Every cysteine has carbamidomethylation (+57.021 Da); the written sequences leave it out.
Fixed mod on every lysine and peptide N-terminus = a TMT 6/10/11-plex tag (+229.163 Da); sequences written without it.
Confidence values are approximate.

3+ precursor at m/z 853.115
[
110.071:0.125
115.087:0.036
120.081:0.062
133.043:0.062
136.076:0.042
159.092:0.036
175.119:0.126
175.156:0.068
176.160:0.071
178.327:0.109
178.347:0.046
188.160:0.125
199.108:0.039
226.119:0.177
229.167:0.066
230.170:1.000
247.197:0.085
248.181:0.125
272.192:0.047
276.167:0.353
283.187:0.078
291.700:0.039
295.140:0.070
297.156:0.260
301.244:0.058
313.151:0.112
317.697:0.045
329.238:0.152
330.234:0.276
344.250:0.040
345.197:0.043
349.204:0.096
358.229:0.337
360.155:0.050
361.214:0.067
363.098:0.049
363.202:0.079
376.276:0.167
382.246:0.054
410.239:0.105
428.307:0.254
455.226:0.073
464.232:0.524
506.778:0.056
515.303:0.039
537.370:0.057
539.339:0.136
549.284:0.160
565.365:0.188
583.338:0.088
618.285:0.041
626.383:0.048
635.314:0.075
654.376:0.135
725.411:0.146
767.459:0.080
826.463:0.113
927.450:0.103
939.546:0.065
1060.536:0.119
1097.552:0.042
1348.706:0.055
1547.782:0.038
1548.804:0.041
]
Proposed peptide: VVHCSDLGLTSVPTNIPFDTR
Conf.: 0.99
Mods: only the fixed ones; Chemical formula: C109[13C]4H182N29[15N]O35S; Monoisotopic mass: 2556.3209 Da; Intensity explained: 52%; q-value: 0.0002; From protein: Asporin (ASPN, Q9BXN1); Observed mass: 2556.323 Da
Ions assigned: [(175.119, "y1+"), (276.167, "y2+"), (635.314, "y5+"), (1060.536, "y9+"), (329.238, "b1+"), (428.307, "b2+"), (565.365, "b3+"), (283.187, "b3++"), (363.202, "b4++"), (927.450, "b6+"), (464.232, "b6++"), (1097.552, "b8+"), (549.284, "b8++"), (618.285, "y5-NH3+"), (455.226, "b6-H2O++"), (301.244, "a1+"), (537.370, "a3+"), (295.140, "internal PTN-H2O"), (313.151, "internal PTN"), (360.155, "internal PFD"), (363.098, "internal CSD"), (110.071, "imm H"), (120.081, "imm F"), (133.043, "imm C(cam)"), (230.170, "tag ion")]

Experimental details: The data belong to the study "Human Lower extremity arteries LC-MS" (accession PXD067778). Origin (species): Homo sapiens. Conditions of this sample: material: lower extremity artery. The proteins had been digested by trypsin. Precursors were fragmented using HCD; instrument: TripleTOF 5600.